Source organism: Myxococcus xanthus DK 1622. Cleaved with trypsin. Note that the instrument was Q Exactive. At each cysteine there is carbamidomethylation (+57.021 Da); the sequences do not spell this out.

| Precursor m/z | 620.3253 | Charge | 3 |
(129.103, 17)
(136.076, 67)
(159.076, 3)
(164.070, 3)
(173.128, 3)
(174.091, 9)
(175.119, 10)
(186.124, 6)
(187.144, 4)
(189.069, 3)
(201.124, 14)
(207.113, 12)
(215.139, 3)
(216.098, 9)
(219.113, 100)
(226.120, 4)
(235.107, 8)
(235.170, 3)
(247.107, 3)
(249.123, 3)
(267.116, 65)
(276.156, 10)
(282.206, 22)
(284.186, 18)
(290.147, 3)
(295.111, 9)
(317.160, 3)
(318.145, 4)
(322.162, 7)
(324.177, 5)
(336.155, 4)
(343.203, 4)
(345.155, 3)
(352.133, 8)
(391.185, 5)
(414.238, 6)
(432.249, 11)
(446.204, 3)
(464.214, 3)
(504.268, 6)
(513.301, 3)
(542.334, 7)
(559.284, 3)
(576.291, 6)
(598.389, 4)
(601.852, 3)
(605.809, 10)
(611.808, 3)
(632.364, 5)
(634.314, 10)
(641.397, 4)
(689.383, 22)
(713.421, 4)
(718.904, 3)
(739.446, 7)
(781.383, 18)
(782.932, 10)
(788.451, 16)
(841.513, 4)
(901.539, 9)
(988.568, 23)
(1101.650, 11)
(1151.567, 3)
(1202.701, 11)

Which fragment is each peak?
[(136.08, "Y immonium"), (267.12, "a2"), (988.57, "y9"), (689.38, "y6"), (788.45, "y7"), (201.12, "internal LS"), (207.11, "internal SF-CO"), (1202.70, "y11"), (1101.65, "y10"), (276.16, "y2"), (782.93, "y15^2"), (295.11, "b2"), (901.54, "y8"), (216.10, "internal GAS"), (352.13, "b3"), (235.11, "internal SF"), (186.12, "internal GK"), (504.27, "y4"), (414.24, "internal GKLD"), (391.19, "y3"), (632.36, "y5"), (187.14, "internal TL-CO"), (318.15, "internal SFT-H2O"), (336.16, "internal SFT"), (189.07, "internal MG"), (601.85, "y11^2"), (249.12, "internal FT"), (718.90, "y13^2"), (215.14, "internal TL"), (159.08, "internal AS"), (173.13, "internal LS-CO")]

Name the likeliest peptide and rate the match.
1. YMGASFTLSLVGKLDKE 99%

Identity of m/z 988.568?
The signal at m/z 988.568 corresponds to y9, namely the last 9 residues (SLVGKLDKE), charge 1+.

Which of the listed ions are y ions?
y2, y3, y4, y5, y6, y7, y8, y9, y10, y11, y13 and y15.